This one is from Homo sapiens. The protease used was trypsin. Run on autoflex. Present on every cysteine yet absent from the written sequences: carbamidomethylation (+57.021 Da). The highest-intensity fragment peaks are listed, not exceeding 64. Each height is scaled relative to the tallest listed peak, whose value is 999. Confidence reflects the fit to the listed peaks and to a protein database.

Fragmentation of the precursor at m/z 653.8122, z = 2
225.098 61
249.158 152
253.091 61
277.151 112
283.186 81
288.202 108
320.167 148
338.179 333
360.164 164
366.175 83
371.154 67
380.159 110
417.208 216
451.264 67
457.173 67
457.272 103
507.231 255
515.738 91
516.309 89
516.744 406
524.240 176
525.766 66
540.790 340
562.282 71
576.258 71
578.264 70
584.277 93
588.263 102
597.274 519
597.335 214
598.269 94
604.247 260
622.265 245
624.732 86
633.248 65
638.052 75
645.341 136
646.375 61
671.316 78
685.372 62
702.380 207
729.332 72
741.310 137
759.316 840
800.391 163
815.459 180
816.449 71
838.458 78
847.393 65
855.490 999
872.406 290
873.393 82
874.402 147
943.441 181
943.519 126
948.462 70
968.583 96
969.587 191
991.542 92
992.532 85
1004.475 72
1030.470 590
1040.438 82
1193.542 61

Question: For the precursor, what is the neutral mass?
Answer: Applying (m/z − 1.00728) × 2 yields 1305.610 Da.

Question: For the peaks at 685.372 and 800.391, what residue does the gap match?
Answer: Gap of 115.019 observed, consistent with residue mass 115.027 for aspartate (D).

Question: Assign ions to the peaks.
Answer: {"360.164": "y3 +GFH", "507.231": "y4 +F", "622.265": "y5 +D", "759.316": "y6 +H", "380.159": "y6 2+", "872.406": "y7 +I", "943.441": "y8 +A", "1030.470": "y9 +S", "515.738": "y9 2+", "1193.542": "y10 +Y", "597.274": "y10 2+", "277.151": "b2 +LY", "685.372": "b6", "800.391": "b7 +D", "1004.475": "b9 +FG", "604.247": "y5-H2O", "741.310": "y6-H2O", "371.154": "y6-H2O 2+", "588.263": "y10-H2O 2+", "417.208": "b4-H2O", "249.158": "a2", "225.098": "internal HD-CO", "253.091": "internal HD", "366.175": "internal IHD"}

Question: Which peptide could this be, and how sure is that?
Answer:
- LYSAIHDFGFH	confident

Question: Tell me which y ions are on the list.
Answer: y3, y4, y5, y6, y7, y8, y9 and y10.

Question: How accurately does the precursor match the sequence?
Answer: The computed m/z is 653.8144; the error is therefore -3.3 ppm.

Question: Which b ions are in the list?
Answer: b2, b6, b7 and b9.